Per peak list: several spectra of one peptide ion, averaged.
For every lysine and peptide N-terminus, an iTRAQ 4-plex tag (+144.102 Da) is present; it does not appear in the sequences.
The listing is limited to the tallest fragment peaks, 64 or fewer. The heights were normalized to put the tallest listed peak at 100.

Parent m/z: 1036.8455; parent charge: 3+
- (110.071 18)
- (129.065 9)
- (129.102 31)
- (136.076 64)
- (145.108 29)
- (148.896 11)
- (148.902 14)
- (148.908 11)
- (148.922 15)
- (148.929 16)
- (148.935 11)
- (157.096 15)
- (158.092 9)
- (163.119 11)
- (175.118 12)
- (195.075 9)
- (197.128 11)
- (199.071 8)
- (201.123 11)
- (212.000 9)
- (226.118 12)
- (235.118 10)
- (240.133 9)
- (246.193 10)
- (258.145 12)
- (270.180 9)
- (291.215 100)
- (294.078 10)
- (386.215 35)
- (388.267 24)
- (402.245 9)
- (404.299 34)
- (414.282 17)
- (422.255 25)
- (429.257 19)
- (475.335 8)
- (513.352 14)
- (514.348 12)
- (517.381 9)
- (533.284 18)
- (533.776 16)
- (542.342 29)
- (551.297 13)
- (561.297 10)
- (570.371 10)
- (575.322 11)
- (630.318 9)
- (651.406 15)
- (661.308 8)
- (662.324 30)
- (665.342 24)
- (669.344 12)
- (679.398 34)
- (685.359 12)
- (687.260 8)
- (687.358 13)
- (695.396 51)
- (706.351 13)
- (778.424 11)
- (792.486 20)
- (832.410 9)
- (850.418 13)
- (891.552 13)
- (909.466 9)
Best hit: LGNIHIVEEENSNNTVEYMLNEMK
P(correct): 99%
Modifications: only the fixed ones
Marked peaks: H immonium 110.071, Y immonium 136.076, tag ion 145.108, y1 291.215, y2 422.255, b3 429.257, a4 514.348, y3-H2O 533.284, b4 542.342, y3 551.297, b9 2+ 575.322, a5 651.406, y4 665.342, b5 679.398, y5 778.424, b6 792.486, b7 891.552, y6 909.466

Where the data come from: The biological material was derived from Plasmodium falciparum. Ion dissociation was performed by HCD.